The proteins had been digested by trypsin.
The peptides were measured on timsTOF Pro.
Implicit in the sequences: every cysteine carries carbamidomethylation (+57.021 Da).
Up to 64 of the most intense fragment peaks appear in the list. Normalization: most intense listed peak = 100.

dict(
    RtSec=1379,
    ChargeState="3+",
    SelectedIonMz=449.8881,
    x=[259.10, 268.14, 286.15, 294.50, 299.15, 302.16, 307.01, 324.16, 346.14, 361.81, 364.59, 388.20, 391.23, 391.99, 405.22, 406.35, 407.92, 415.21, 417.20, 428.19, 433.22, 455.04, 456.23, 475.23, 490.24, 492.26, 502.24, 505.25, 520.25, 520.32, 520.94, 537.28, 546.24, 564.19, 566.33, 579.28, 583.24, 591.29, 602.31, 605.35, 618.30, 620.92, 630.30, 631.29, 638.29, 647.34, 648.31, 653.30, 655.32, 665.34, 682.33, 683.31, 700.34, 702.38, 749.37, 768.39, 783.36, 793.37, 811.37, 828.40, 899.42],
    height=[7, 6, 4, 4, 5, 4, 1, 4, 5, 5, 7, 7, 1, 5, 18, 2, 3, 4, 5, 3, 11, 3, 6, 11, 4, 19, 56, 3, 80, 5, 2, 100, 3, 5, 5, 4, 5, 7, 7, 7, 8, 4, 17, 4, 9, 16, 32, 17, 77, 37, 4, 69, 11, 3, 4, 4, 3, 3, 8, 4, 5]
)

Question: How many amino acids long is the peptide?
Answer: A total of 10 residues.

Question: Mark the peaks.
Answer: [(537.28, "y4"), (665.34, "y5 +Q"), (828.40, "y6 +Y"), (286.15, "b2 +RE"), (433.22, "b3 +F"), (520.25, "b4 +S"), (683.31, "b5 +Y"), (811.37, "b6 +Q"), (648.31, "y5-NH3"), (324.16, "y5-H2O 2+"), (268.14, "b2-H2O"), (502.24, "b4-H2O"), (405.22, "a3"), (492.26, "a4")]

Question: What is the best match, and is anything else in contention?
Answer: REFSYQSFQR (high)

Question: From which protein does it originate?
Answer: Heat shock protein Hsp20 (SAMN05444388_11620, A0A1M5V7A3), residues 97 to 106.

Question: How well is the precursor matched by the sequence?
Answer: The deviation from the calculated m/z of 449.8862 is +4.2 ppm.